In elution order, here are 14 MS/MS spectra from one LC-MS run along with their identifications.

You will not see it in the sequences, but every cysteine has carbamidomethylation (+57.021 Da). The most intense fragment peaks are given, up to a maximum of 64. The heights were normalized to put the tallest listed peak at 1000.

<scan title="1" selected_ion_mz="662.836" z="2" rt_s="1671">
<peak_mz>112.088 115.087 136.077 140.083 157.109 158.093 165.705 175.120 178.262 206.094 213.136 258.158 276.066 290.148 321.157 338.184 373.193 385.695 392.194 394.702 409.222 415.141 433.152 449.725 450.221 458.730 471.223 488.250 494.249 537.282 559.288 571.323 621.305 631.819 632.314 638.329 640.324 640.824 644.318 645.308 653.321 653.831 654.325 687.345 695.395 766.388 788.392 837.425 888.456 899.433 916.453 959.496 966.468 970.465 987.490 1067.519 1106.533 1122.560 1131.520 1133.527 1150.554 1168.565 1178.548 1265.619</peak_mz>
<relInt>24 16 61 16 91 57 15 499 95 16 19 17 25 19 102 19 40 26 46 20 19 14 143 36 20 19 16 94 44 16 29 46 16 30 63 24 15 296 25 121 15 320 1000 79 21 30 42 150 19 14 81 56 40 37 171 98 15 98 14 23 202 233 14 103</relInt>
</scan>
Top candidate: RTTEAQTQAYR
Assignment confidence: near certain, 99%
Monoisotopic mass: 1323.6531 Da | Cleavages seen: 10 of 10
Fragment ions:
imm. R-17 112.088
imm. Y 136.077
y1-18 157.109
y1-17 158.093
y1 175.120
b2 258.158
y2-17 321.157
y2 338.184
b7-18(2+) 385.695
y3-17 392.194
b7(2+) 394.702
y3 409.222
b8-18(2+) 449.725
b8-17(2+) 450.221
b8(2+) 458.730
b4-17 471.223
b4 488.250
b9(2+) 494.249
y4 537.282
b5 559.288
y5-17 621.305
y5 638.329
parent-18(2+) 653.831
parent-17(2+) 654.325
b6 687.345
y6 766.388
b7 788.392
y7 837.425
a8 888.456
b8-17 899.433
b8 916.453
a9 959.496
y8 966.468
b9-17 970.465
b9 987.490
y9 1067.519
a10 1122.560
b10-17 1133.527
b10 1150.554
y10 1168.565

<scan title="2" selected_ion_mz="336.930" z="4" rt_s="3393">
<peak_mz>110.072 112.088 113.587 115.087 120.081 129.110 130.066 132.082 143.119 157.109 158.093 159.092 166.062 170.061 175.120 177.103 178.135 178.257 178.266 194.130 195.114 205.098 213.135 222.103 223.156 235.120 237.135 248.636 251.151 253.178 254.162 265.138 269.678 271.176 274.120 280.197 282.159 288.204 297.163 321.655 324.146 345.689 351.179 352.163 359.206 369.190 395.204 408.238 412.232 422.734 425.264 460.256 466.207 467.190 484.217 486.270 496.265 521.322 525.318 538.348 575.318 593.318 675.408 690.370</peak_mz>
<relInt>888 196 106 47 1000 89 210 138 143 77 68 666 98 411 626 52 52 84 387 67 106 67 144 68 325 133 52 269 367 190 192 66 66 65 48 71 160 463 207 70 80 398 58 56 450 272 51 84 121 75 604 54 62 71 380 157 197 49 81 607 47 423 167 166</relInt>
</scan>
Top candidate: RPDDWHLHLR
Assignment confidence: near certain, 99%
Monoisotopic mass: 1343.6847 Da | Cleavages seen: 8 of 9
Fragment ions:
imm. H 110.072
imm. R-17 112.088
y1-18 157.109
y1-17 158.093
imm. W 159.092
y1 175.120
y3(2+) 213.135
internal HL-28 223.156
b2-17 237.135
internal HL 251.151
b2 254.162
y4(2+) 269.678
y2-17 271.176
y2 288.204
internal WH 324.146
b3-18 351.179
b3-17 352.163
b3 369.190
y3-17 408.238
y6-17(2+) 422.734
y3 425.264
b4-18 466.207
b4-17 467.190
b4 484.217
y4-17 521.322
y4 538.348
y5 675.408
Likely co-fragmented peptide: FGLPPHPSR, 3+, precursor 336.52. Ions: b2 205.098, y3 359.206, y4 496.265, y5 593.318, y6 690.370

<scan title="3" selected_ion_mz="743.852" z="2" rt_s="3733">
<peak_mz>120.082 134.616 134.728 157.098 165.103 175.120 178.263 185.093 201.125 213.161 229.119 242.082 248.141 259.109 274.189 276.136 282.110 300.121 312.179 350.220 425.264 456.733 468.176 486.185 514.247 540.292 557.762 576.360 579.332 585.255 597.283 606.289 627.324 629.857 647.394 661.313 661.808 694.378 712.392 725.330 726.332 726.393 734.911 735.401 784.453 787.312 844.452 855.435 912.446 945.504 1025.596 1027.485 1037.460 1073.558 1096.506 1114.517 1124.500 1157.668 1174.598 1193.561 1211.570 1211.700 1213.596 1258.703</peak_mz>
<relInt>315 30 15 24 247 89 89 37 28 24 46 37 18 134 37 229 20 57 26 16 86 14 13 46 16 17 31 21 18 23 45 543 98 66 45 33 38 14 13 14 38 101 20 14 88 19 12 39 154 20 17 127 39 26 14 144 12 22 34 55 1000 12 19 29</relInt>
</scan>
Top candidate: FQPSDGEVSDLHR
Assignment confidence: near certain, 99%
Monoisotopic mass: 1485.6848 Da | Cleavages seen: 11 of 12
Fragment ions:
imm. F 120.082
internal PS-28 157.098
y1 175.120
internal PS 185.093
internal EV-28 201.125
internal EV 229.119
a2 248.141
b2-17 259.109
b2 276.136
internal PSD-18 282.110
internal PSD 300.121
y2 312.179
y3 425.264
y8(2+) 456.733
internal PSDGE 486.185
y9(2+) 514.247
y4 540.292
y10(2+) 557.762
internal PSDGEV 585.255
y11-18(2+) 597.283
y11(2+) 606.289
y5 627.324
y12-18(2+) 661.313
y12-17(2+) 661.808
y6 726.393
y7 855.435
y9 1027.485
y10-18 1096.506
y10 1114.517
y11-18 1193.561
y11 1211.570

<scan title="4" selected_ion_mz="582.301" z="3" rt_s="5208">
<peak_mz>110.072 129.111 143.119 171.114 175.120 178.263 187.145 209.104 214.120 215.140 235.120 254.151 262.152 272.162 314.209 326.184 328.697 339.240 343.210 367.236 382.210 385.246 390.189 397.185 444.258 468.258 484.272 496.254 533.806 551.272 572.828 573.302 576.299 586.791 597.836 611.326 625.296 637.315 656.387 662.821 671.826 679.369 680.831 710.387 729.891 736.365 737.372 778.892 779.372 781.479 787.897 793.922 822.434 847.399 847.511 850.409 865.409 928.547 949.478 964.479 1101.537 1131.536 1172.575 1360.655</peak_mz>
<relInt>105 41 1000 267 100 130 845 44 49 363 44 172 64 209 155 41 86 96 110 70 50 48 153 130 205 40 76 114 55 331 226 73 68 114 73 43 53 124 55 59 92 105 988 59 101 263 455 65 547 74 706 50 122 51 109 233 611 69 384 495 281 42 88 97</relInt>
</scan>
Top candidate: GITISTAHVEYETPAR
Assignment confidence: near certain, 99%
Monoisotopic mass: 1743.8792 Da | Cleavages seen: 12 of 15
Fragment ions:
imm. H 110.072
a2 143.119
b2 171.114
y1 175.120
internal IT-28 187.145
internal AH 209.104
y4-17(2+) 214.120
internal IT 215.140
b3-18 254.151
b3 272.162
y3-17 326.184
y3 343.210
b4-18 367.236
b8-18(2+) 382.210
b4 385.246
internal STAH 397.185
y4 444.258
y9(2+) 551.272
y5 573.302
parent-18(3+) 576.299
y11(2+) 637.315
y12-18(2+) 671.826
y12(2+) 680.831
y6 736.365
y13(2+) 737.372
y14-18(2+) 778.892
y14(2+) 787.897
y7-18 847.399
y7 865.409
y8 964.479
y9 1101.537
y12 1360.655

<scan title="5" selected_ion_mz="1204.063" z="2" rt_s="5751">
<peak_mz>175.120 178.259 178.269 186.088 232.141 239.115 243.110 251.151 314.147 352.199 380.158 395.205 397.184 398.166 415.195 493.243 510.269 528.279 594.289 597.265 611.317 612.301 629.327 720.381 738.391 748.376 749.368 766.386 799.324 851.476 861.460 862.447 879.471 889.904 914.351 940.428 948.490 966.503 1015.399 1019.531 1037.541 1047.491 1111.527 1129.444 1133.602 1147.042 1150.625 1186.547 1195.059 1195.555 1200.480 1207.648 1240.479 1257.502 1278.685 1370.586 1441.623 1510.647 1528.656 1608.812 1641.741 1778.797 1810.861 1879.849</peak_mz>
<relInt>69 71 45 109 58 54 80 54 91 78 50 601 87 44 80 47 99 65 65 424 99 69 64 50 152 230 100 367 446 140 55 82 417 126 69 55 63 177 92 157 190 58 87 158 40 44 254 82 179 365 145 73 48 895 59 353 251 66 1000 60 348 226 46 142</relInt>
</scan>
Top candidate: NAGATLTHISAIGANTDSDSDYGR
Assignment confidence: near certain, 99%
Monoisotopic mass: 2406.1048 Da | Cleavages seen: 21 of 23
Fragment ions:
y1 175.120
b2 186.088
y2 232.141
internal TH 239.115
b3 243.110
internal HI 251.151
b4 314.147
internal LTH 352.199
y3 395.205
b5-18 397.184
b5-17 398.166
b5 415.195
b6-18 510.269
b6 528.279
y5 597.265
b7-18 611.317
b7-17 612.301
b7 629.327
b16-18(2+) 738.391
b8-18 748.376
b8 766.386
y7 799.324
a9 851.476
b9-18 861.460
b9-17 862.447
b9 879.471
y17(2+) 889.904
y8 914.351
y18(2+) 940.428
b10-18 948.490
b10 966.503
y9 1015.399
b11-18 1019.531
b11 1037.541
y20(2+) 1047.491
y22(2+) 1111.527
y10 1129.444
b12-17 1133.602
y23(2+) 1147.042
b12 1150.625
parent-18(2+) 1195.059
parent-17(2+) 1195.555
y11 1200.480
b13 1207.648
y12-17 1240.479
y12 1257.502
b14 1278.685
y13 1370.586
y14 1441.623
y15-18 1510.647
y15 1528.656
b17 1608.812
y16 1641.741
y17 1778.797
b19 1810.861
y18 1879.849

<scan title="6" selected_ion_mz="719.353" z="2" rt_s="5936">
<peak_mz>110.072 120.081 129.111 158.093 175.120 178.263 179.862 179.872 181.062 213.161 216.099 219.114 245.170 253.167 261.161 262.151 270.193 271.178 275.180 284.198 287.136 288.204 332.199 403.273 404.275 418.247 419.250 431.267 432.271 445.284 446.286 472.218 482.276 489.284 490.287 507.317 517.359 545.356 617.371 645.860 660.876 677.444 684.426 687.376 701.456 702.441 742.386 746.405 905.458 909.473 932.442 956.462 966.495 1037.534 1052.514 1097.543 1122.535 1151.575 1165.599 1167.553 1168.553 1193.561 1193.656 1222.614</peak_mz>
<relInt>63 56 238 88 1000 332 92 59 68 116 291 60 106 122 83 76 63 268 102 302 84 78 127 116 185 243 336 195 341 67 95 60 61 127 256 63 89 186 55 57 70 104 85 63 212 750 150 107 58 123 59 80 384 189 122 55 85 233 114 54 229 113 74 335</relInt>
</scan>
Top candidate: SQANAGYEELLSR
Assignment confidence: near certain, 99%
Monoisotopic mass: 1436.6896 Da | Cleavages seen: 9 of 12
Fragment ions:
y1-17 158.093
y1 175.120
b2 216.099
y2 262.151
b3 287.136
b5 472.218
y5 617.371
y6 746.405
y7 909.473
y8 966.495
y9 1037.534
y10 1151.575
y11 1222.614

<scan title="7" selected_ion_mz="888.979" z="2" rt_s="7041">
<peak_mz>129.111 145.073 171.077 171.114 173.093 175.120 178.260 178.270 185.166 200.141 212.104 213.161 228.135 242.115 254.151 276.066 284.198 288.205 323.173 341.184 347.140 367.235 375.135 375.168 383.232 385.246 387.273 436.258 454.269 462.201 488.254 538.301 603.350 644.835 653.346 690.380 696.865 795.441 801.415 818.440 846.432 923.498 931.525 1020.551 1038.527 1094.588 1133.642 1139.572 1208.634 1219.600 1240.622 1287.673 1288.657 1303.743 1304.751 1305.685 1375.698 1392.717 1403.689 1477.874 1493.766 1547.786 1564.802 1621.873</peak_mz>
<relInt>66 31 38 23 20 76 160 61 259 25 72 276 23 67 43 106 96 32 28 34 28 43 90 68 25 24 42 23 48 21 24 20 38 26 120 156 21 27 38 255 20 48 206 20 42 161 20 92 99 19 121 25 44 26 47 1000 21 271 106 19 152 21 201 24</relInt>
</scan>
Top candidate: IVATSPNYLQSSEVLR
Assignment confidence: near certain, 99%
Monoisotopic mass: 1775.9418 Da | Cleavages seen: 13 of 15
Fragment ions:
internal VA 171.114
internal AT 173.093
y1 175.120
a2 185.166
internal PN 212.104
b2 213.161
b3 284.198
y2 288.205
b4-18 367.235
internal PNY 375.168
b4 385.246
y3 387.273
b5-18 454.269
internal SPNY 462.201
internal PNYL 488.254
y5 603.350
y11-17(2+) 644.835
y11(2+) 653.346
y6 690.380
y12(2+) 696.865
y7-17 801.415
y7 818.440
b8 846.432
y8 931.525
y9 1094.588
y10 1208.634
y11-18 1287.673
y11-17 1288.657
y11 1305.685
y12-17 1375.698
y12 1392.717
y13 1493.766
y14-17 1547.786
y14 1564.802

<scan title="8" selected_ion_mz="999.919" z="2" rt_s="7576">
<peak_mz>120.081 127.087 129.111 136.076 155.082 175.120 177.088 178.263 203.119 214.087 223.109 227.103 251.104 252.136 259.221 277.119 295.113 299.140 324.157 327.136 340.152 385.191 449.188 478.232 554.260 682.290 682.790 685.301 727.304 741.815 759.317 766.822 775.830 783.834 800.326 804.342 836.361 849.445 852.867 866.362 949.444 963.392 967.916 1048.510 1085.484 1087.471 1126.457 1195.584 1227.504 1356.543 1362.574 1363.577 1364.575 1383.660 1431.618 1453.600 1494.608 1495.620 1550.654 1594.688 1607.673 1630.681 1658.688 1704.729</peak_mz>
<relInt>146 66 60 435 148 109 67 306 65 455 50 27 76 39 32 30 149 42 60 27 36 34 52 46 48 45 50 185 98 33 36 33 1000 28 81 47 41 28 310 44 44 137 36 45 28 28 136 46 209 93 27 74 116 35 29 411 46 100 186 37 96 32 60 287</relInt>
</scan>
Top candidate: FM[Oxidation]PGPPETYYDMSYER
Assignment confidence: near certain, 99%
Monoisotopic mass: 1997.8176 Da | Cleavages seen: 12 of 15
Fragment ions:
imm. F 120.081
internal PG-28 127.087
imm. Y 136.076
internal PG 155.082
y1 175.120
internal SY-28 223.109
internal PE 227.103
internal SY 251.104
internal PGP 252.136
b2 295.113
internal YY-28 299.140
internal PPE 324.157
internal YY 327.136
b4-64 385.191
b4 449.188
internal PGPPE 478.232
y4 554.260
y5 685.301
y11(2+) 727.304
y12-18(2+) 766.822
y12(2+) 775.830
y6 800.326
y13(2+) 804.342
y14(2+) 852.867
y7 963.392
parent-64(2+) 967.916
y8 1126.457
y9 1227.504
y10 1356.543
y11 1453.600
y12 1550.654
y13 1607.673
y14 1704.729

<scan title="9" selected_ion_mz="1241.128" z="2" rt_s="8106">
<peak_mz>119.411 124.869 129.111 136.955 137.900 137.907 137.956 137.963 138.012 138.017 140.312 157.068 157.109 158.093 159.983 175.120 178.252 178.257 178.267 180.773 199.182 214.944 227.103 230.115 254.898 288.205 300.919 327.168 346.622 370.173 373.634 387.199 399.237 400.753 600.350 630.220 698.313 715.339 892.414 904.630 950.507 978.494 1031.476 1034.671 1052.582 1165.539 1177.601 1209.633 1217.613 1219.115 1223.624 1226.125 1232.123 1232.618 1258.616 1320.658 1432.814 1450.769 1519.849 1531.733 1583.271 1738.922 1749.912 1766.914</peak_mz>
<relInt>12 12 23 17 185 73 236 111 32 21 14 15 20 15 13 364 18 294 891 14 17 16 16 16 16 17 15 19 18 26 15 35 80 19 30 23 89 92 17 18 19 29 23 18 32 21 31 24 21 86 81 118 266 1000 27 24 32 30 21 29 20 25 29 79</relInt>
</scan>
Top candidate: RLEALGYFSSVNISTQPGSSPDR
Assignment confidence: very likely, 90%
Monoisotopic mass: 2480.2296 Da | Cleavages seen: 7 of 22
Fragment ions:
y1-18 157.109
y1-17 158.093
y1 175.120
internal TQ 230.115
internal TQP 327.168
y3-17 370.173
y3 387.199
b3 399.237
y7-17 698.313
y7 715.339
b8 950.507
y10 1031.476
b11 1223.624
parent-18(2+) 1232.123
parent-17(2+) 1232.618
y12 1258.616
b12-17 1320.658
b13 1450.769
y15 1531.733
a16 1738.922
b16-17 1749.912
b16 1766.914

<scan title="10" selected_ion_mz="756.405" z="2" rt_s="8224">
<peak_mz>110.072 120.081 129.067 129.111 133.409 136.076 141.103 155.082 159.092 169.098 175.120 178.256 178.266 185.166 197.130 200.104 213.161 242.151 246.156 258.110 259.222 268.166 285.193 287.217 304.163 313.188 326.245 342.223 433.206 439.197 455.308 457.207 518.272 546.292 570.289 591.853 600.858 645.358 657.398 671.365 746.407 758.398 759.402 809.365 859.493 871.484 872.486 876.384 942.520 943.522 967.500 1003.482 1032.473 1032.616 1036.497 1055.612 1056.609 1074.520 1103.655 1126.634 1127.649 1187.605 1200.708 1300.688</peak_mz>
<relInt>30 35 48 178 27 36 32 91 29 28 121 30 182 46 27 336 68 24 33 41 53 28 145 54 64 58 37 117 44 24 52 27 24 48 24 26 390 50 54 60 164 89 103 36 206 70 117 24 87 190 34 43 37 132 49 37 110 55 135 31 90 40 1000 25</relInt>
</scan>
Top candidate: AGAGEALALSPAAWAR
Assignment confidence: near certain, 99%
Monoisotopic mass: 1510.7892 Da | Cleavages seen: 10 of 15
Fragment ions:
b2 129.067
imm. W 159.092
y1 175.120
b3 200.104
y2 246.156
b6-18 439.197
b6 457.207
b7 570.289
y6 671.365
y7 758.398
y8 871.484
y9 942.520
y10 1055.612
y11 1126.634

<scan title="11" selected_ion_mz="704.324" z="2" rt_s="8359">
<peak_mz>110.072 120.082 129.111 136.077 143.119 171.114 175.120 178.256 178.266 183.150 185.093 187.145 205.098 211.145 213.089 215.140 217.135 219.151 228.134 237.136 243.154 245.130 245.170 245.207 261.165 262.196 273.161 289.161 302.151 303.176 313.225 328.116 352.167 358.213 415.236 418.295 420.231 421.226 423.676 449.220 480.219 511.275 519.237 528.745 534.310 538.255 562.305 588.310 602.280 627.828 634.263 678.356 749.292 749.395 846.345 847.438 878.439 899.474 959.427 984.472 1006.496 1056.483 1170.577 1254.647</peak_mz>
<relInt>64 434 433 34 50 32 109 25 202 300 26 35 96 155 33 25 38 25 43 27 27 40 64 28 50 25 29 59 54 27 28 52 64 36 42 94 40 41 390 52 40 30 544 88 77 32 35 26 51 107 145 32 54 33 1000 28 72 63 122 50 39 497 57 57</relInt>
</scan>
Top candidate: FGFPLPDDPSCR
Assignment confidence: near certain, 99%
Monoisotopic mass: 1406.6289 Da | Cleavages seen: 8 of 11
Fragment ions:
imm. F 120.082
y1 175.120
internal PL-28 183.150
internal PS 185.093
b2 205.098
internal PL 211.145
internal PD 213.089
internal FP-28 217.135
internal FP 245.130
internal GFP 302.151
internal PDD 328.116
b3 352.167
internal FPL 358.213
internal GFPL 415.236
a4 421.226
y7(2+) 423.676
b4 449.220
y8(2+) 480.219
y4 519.237
y9(2+) 528.745
a5 534.310
internal PLPDD 538.255
b5 562.305
y10(2+) 602.280
y5 634.263
y6 749.292
y7 846.345
y8 959.427
y9 1056.483

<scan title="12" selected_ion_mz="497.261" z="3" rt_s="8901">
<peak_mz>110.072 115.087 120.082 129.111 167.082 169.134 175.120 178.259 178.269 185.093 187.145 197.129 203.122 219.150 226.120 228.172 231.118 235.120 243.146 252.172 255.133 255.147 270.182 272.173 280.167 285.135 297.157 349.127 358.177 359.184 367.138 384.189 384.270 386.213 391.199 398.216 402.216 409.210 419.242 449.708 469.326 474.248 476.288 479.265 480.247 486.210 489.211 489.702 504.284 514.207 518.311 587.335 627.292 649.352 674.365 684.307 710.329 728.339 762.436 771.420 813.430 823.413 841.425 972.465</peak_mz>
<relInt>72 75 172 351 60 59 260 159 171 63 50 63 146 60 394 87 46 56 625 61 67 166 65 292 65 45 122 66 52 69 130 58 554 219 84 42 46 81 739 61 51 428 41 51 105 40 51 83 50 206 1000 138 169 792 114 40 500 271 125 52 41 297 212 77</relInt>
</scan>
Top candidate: NDHFLTLMVFPR
Assignment confidence: near certain, 99%
Monoisotopic mass: 1488.7548 Da | Cleavages seen: 9 of 11
Fragment ions:
imm. H 110.072
imm. F 120.082
y1 175.120
internal MV-28 203.122
internal MV 231.118
y2-17 255.147
y2 272.173
internal HF 285.135
b3-18 349.127
b3 367.138
y3-17 402.216
y3 419.242
a4 486.210
b4 514.207
y4 518.311
b5 627.292
y5 649.352
b6-18 710.329
b6 728.339
y6 762.436
a7 813.430
b7-18 823.413
b7 841.425
b8 972.465

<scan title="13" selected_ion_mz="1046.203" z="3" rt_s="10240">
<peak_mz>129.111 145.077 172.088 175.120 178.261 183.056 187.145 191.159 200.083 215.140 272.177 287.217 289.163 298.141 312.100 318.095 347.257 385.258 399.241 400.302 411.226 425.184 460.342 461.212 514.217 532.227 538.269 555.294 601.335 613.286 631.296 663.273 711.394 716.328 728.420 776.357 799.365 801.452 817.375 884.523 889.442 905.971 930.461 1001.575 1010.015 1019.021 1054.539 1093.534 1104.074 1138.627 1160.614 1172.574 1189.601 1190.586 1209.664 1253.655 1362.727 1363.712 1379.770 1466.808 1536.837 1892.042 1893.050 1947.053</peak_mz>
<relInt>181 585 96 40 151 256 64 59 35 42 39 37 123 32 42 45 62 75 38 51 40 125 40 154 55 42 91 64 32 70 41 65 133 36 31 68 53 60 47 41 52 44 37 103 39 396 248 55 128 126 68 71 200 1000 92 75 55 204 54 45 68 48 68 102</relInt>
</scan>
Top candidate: TLSDDVWIVAPETDQSGLAHSLSLSEPLR
Assignment confidence: near certain, 99%
Monoisotopic mass: 3135.5724 Da | Cleavages seen: 17 of 28
Fragment ions:
y1 175.120
a2 187.145
b2 215.140
internal APE 298.141
internal SDD 318.095
y3 385.258
internal VWI 399.241
b5-18 514.217
b5 532.227
y5 601.335
b6-18 613.286
b6 631.296
b7-18 799.365
y7 801.452
b7 817.375
y17(2+) 905.971
b8 930.461
y9 1001.575
y19-18(2+) 1010.015
y19(2+) 1019.021
y20(2+) 1054.539
y21(2+) 1104.074
y10 1138.627
y22(2+) 1160.614
y11 1209.664
y23(2+) 1253.655
y13 1379.770
y14 1466.808

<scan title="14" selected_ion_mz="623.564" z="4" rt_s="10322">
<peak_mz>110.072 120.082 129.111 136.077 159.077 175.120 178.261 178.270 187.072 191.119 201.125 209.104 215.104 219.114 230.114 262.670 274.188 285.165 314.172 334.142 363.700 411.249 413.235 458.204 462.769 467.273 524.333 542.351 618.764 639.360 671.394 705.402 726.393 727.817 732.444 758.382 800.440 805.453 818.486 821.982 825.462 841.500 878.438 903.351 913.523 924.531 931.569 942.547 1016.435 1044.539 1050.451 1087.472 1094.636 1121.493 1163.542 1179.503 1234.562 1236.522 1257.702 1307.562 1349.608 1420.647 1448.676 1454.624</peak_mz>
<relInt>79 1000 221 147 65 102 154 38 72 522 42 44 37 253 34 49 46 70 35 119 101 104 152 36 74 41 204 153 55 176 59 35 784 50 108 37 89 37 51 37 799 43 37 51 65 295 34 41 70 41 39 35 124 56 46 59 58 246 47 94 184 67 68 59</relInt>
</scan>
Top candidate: FADADEAYHTLYGLVVSDLHVR
Assignment confidence: near certain, 99%
Monoisotopic mass: 2490.2179 Da | Cleavages seen: 13 of 21
Fragment ions:
imm. H 110.072
imm. F 120.082
imm. Y 136.077
internal AD-28 159.077
y1 175.120
internal AD 187.072
a2 191.119
b2 219.114
y4(2+) 262.670
y2 274.188
b3 334.142
y6(2+) 363.700
y3 411.249
y7(2+) 413.235
y8(2+) 462.769
y4 524.333
y5 639.360
y6 726.393
b13(2+) 727.817
y20(3+) 758.382
y7 825.462
y8 924.531
y10 1094.636
y11 1257.702
b13 1454.624

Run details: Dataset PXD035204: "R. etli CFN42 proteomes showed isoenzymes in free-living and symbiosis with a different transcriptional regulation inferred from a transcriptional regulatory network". The sample analysed here came from Rhizobium etli CFN 42. Comparative proteomics of Rhizobium etli CFN42 grown free-living for 6 h in ammonium-succinate minimal medium versus bacteroids isolated from Phaseolus vulgaris nodules at 18 days post-inoculation. Protein profiles were used to identify condition-specific isoenzymes and to infer transcriptional regulatory networks for each state. The sample: strain: CFN42; material: bacteroids from root nodules; setting: symbiosis with Phaseolus vulgaris; time: 18 days post-inoculation. Digestion was done with trypsin. Mass spectrometer LTQ, fragmentation HCD.